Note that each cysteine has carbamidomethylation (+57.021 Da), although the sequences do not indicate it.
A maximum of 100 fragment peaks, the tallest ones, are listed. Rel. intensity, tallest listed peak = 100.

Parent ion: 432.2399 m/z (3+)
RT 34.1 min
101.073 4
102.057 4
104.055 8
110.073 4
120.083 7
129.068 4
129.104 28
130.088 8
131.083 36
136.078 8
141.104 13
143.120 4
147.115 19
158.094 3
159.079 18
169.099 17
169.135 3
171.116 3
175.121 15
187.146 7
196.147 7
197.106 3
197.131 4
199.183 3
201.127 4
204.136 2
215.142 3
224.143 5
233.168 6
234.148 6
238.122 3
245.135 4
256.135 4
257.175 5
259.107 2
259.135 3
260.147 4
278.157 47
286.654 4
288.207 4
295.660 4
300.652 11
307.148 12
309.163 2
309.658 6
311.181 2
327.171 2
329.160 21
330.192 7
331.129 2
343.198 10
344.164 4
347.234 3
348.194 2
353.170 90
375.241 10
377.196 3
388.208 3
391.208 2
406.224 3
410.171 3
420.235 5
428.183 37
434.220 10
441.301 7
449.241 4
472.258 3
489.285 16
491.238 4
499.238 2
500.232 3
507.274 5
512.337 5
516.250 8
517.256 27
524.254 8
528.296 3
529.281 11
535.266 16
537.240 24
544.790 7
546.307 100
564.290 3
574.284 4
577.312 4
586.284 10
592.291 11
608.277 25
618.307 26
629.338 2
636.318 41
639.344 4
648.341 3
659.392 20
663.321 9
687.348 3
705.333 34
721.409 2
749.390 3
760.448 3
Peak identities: y(1) +R = 175.121 | y(2) +L = 288.207 | y(3) +S = 375.241 | y(4) +N = 489.285 | y(5) +G = 546.307 | y(6) +L = 659.392 | y(7) +T = 760.448 | b(3) +RGY = 377.196 | b(4) +G = 434.220 | b(5) +T = 535.266 | b(6) +T = 636.318 | y(1)-NH3 = 158.094 | y(4)-NH3 = 472.258 | y(5)-H2O = 528.296 | y(5)-NH3 = 529.281 | b(2)-NH3 = 197.106 | b(5)-H2O = 517.256 | b(5)-H2O++ = 259.135 | b(6)-H2O = 618.307 | b(6)-H2O++ = 309.658 | a(4) = 406.224 | a(5) = 507.274 | int(GNS) = 259.107 | Y immonium = 136.078
Proposed sequence: RGYGTTLGNSLR
Est. probability: 99%
Chemical formula: C54H91N19O18
Error: +14.6 ppm
Cleavages seen: 9 of 11
Neutral mass: 1293.698 Da
Termini: one end was not made by the enzyme
Order not shown by the fragments: R1-Y3

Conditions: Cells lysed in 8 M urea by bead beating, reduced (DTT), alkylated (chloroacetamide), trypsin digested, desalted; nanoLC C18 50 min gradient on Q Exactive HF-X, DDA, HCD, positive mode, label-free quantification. Sample details: material: bacterial cells; medium: meat simulation medium; time: exponential growth phase. The proteins were cleaved with trypsin. Fragmentation was carried out by HCD, with Q Exactive HF-X as the instrument.